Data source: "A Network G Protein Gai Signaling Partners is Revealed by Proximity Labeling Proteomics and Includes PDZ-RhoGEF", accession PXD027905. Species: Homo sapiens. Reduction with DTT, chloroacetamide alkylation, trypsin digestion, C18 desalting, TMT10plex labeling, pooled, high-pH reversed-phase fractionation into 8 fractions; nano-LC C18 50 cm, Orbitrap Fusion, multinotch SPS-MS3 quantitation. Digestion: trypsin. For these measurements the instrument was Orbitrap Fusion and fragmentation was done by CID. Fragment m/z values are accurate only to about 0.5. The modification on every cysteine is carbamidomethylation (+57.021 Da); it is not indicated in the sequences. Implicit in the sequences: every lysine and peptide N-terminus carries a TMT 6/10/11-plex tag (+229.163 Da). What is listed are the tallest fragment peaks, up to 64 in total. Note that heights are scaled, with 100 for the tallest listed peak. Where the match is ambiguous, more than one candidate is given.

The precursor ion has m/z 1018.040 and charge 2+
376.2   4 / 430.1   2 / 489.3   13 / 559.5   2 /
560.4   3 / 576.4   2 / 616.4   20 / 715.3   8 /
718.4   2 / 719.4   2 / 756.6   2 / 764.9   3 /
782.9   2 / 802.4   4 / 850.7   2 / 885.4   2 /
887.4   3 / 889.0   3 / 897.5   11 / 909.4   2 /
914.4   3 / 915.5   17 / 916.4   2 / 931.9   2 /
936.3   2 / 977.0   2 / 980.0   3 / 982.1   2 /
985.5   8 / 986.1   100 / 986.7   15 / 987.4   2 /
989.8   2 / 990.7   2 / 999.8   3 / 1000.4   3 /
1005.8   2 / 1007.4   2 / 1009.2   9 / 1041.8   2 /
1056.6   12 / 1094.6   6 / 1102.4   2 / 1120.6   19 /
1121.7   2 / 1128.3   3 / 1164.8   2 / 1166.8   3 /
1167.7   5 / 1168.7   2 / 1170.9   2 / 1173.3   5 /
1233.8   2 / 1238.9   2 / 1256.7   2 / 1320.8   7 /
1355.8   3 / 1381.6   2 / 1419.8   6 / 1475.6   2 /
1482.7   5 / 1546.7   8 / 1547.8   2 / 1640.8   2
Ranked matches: {"AEADVSLPSM(+15.99)QGDLK": "99%"}
Formula: C81[13C]8H149N19[15N]2O30S; Calculated monoisotopic mass: 2034.0709 Da; Matched intensity: 36%; Bond coverage: 6 of 14; Precursor neutral mass: 2034.065 Da
Fragment assignments: 376.2 = y1 | 489.3 = y2 | 616.4 = b4 | 715.3 = b5 | 802.4 = b6 | 887.4 = a7 | 897.5 = b7-H2O | 915.5 = b7 | 916.4 = b7 M+1 | 1009.2 = precursor-H2O^2+ | 1120.6 = y8 | 1121.7 = y8 M+1 | 1320.8 = y10 | 1419.8 = y11 | 1546.7 = b13 | 1547.8 = b13 M+1